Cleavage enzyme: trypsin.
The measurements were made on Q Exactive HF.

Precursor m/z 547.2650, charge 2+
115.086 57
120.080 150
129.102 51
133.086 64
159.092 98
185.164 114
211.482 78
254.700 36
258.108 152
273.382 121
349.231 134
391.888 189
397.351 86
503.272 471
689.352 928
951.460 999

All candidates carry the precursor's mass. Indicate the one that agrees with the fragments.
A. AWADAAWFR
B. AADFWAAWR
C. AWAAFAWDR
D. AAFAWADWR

Answer: B

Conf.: 0.99
Annotation:
ion	m/z
y7	951.460
y5	689.352
y4	503.272
b3	258.108
immonium F	120.080
immonium W	159.092
a2	115.086